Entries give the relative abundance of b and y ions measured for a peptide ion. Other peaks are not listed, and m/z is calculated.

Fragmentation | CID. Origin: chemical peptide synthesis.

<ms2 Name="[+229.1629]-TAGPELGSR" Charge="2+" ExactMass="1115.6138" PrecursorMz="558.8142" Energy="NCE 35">
<mz>175.1190 262.1510 319.1725 329.6796 331.2179 358.1903 393.7089 402.2550 432.2565 459.2765 658.3519 685.3718 715.3734 786.4105 798.4559 855.4774 942.5094</mz>
<intensity>11.0 2.0 4.0 3.0 16.0 3.0 1.0 15.0 81.0 20.0 16.0 100.0 24.0 36.0 28.0 14.0 16.0</intensity>
<assignment>"y1" "y2" "y3" "y6^2+" "b1" "y7^2+" "y8^2+" "b2" "y4" "b3" "y6" "b5" "y7" "y8" "b6" "b7" "b8"</assignment>
</ms2>

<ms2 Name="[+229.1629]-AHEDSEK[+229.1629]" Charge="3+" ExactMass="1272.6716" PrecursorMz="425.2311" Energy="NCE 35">
<mz>188.6415 219.6367 284.1581 296.6788 301.2073 341.6715 354.1923 376.2757 385.1875 418.7136 438.2662 449.7088 487.2430 505.3183 567.3088 592.3503 682.3358 707.3773 769.3678</mz>
<intensity>2.0 10.0 21.0 5.0 5.0 100.0 2.0 75.0 30.0 9.0 42.0 18.0 5.0 25.0 6.0 40.0 4.0 15.0 2.0</intensity>
<assignment>"y1^2+" "b2^2+" "b3^2+" "y3^2+" "b1" "b4^2+" "y4^2+" "y1" "b5^2+" "y5^2+" "b2" "b6^2+" "y6^2+" "y2" "b3" "y3" "b4" "y4" "b5"</assignment>
</ms2>

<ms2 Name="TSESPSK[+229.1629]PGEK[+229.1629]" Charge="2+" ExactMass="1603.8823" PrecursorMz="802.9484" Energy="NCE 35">
<mz>376.2757 505.3183 508.8289 522.2822 552.3448 562.3398 600.8713 644.3873 659.3926 708.9086 752.4246 946.5043 1016.6505 1043.5570 1100.5785 1103.6825 1200.7352 1229.6211 1287.7672</mz>
<intensity>13.0 3.0 10.0 1.0 6.0 3.0 78.0 92.0 100.0 19.0 10.0 57.0 2.0 2.0 1.0 4.0 7.0 15.0 1.0</intensity>
<assignment>"y1" "y2" "y5^2+" "b8^2+" "y6^2+" "y3" "y7^2+" "y8^2+" "y4" "y9^2+" "y10^2+" "b7" "y5" "b8" "b9" "y6" "y7" "b10" "y8"</assignment>
</ms2>

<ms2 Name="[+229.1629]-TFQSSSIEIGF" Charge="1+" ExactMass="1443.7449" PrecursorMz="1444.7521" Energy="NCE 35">
<mz>478.2863 578.3184 606.3448 665.3505 693.3769 752.3825 780.4089 839.4146 867.4410 980.5250 1109.5676 1222.6517 1279.6731</mz>
<intensity>2.0 1.0 9.0 1.0 6.0 2.0 9.0 4.0 22.0 30.0 100.0 94.0 33.0</intensity>
<assignment>"b2" "y5" "b3" "y6" "b4" "y7" "b5" "y8" "b6" "b7" "b8" "b9" "b10"</assignment>
</ms2>

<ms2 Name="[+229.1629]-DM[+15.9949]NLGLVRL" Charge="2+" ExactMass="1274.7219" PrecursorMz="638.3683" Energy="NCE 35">
<mz>345.1971 557.3770 572.8209 606.2755 670.4610 719.3596 776.3810 784.5040 889.4651 931.5394 988.5335</mz>
<intensity>11.0 3.0 7.0 100.0 2.0 2.0 4.0 2.0 6.0 8.0 3.0</intensity>
<assignment>"b1" "y5" "b8^2+" "b3" "y6" "b4" "b5" "y7" "b6" "y8" "b7"</assignment>
</ms2>

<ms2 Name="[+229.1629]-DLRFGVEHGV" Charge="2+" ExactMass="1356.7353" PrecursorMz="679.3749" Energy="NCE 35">
<mz>312.1666 345.1971 409.7397 441.2092 450.7379 458.2812 459.2740 507.2800 523.7952 540.2776 592.3247 597.2991 614.3823 620.8354 744.3675 761.4507 818.4722 900.4686 917.5406 1013.5527 1046.5833 1183.6421</mz>
<intensity>18.0 53.0 5.0 3.0 2.0 7.0 9.0 9.0 92.0 3.0 100.0 9.0 11.0 87.0 10.0 3.0 3.0 13.0 13.0 77.0 32.0 3.0</intensity>
<assignment>"y3" "b1" "b5^2+" "y4" "y8^2+" "b2" "b6^2+" "y9^2+" "b7^2+" "y5" "b8^2+" "y6" "b3" "b9^2+" "y7" "b4" "b5" "y8" "b6" "y9" "b7" "b8"</assignment>
</ms2>

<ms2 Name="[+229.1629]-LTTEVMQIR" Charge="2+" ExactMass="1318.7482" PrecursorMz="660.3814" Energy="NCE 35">
<mz>288.2030 343.2543 416.2616 444.3019 545.3496 547.3021 646.3705 674.3922 773.4606 775.4131 876.4608 904.5011 977.5084 1032.5597 1145.6438</mz>
<intensity>3.0 42.0 11.0 19.0 15.0 10.0 73.0 67.0 96.0 19.0 37.0 59.0 100.0 57.0 24.0</intensity>
<assignment>"y2" "b1" "y3" "b2" "b3" "y4" "y5" "b4" "b5" "y6" "y7" "b6" "y8" "b7" "b8"</assignment>
</ms2>

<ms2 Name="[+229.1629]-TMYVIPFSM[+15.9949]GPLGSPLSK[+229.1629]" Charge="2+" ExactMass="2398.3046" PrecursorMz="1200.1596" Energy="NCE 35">
<mz>376.2757 462.2584 463.3078 625.3217 673.4446 724.3901 760.4766 781.9261 817.4981 837.4742 838.4681 934.5269 1027.6349 1035.0543 1081.5953 1084.6564 1168.6274 1231.6918 1315.6628 1318.7238 1372.6842 1465.7922 1562.8450 1582.8210 1639.8425 1675.9291 1726.8745 1774.9974 1938.0608</mz>
<intensity>2.0 6.0 3.0 22.0 13.0 42.0 3.0 2.0 7.0 56.0 16.0 1.0 5.0 1.0 5.0 11.0 100.0 2.0 2.0 4.0 1.0 1.0 43.0 2.0 1.0 7.0 3.0 2.0 1.0</intensity>
<assignment>"y1" "b2" "y2" "b3" "y4" "b4" "y5" "y13^2+" "y6" "b5" "y14^2+" "b6" "y8" "y17^2+" "b7" "y9" "b8" "y10" "b9" "y11" "b10" "y12" "y13" "b12" "b13" "y14" "b14" "y15" "y16"</assignment>
</ms2>

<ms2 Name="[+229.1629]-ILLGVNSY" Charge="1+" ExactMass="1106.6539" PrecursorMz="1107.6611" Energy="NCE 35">
<mz>343.2543 383.1561 456.3383 539.2460 569.4224 626.4438 652.3301 725.5123 765.4141 839.5552 926.5872</mz>
<intensity>24.0 2.0 65.0 1.0 74.0 97.0 2.0 100.0 12.0 76.0 59.0</intensity>
<assignment>"b1" "y3" "b2" "y5" "b3" "b4" "y6" "b5" "y7" "b6" "b7"</assignment>
</ms2>

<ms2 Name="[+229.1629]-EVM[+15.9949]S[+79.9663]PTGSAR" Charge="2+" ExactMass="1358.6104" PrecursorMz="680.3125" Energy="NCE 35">
<mz>246.1561 333.1881 359.2128 390.2096 451.6755 458.2812 491.2572 501.2097 588.3100 605.3166 755.3083 772.3150 902.3438 1001.4122 1027.4369 1185.5060</mz>
<intensity>2.0 3.0 9.0 11.0 2.0 10.0 2.0 2.0 100.0 6.0 3.0 1.0 4.0 3.0 2.0 2.0</intensity>
<assignment>"y2" "y3" "b1" "y4" "y8^2+" "b2" "y5" "y9^2+" "y6" "b3" "y7" "b4" "y8" "y9" "b7" "b9"</assignment>
</ms2>

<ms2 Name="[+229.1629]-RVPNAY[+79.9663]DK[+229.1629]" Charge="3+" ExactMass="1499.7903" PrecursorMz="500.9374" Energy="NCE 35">
<mz>193.6393 243.1735 246.1550 291.6999 348.7213 367.6698 376.2757 384.2399 386.2713 403.1884 460.2098 485.3397 491.3027 505.7547 508.7362 558.2704 563.2682 582.3925 696.4354 734.3323 767.4725 805.3694 919.4124 1016.4651 1125.5292</mz>
<intensity>17.0 12.0 5.0 2.0 81.0 3.0 100.0 33.0 23.0 19.0 12.0 51.0 63.0 10.0 34.0 6.0 74.0 4.0 6.0 32.0 2.0 33.0 4.0 11.0 2.0</intensity>
<assignment>"b1^2+" "b2^2+" "y2^2+" "b3^2+" "b4^2+" "y3^2+" "y1" "b5^2+" "b1" "y4^2+" "y5^2+" "b2" "y2" "b6^2+" "y6^2+" "y7^2+" "b7^2+" "b3" "b4" "y3" "b5" "y4" "y5" "y6" "b7"</assignment>
</ms2>

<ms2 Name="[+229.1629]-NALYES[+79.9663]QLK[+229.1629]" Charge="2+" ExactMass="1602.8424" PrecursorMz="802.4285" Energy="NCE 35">
<mz>344.2131 376.2757 415.2502 489.3598 528.3343 595.3070 617.4184 630.8256 691.3976 784.4167 820.4402 913.4594 987.4386 1076.5227 1115.4972 1189.6067 1228.5812 1260.6438</mz>
<intensity>15.0 54.0 32.0 18.0 47.0 3.0 45.0 5.0 29.0 100.0 30.0 2.0 1.0 21.0 3.0 12.0 23.0 9.0</intensity>
<assignment>"b1" "y1" "b2" "y2" "b3" "y7^2+" "y3" "y8^2+" "b4" "y4" "b5" "y5" "b6" "y6" "b7" "y7" "b8" "y8"</assignment>
</ms2>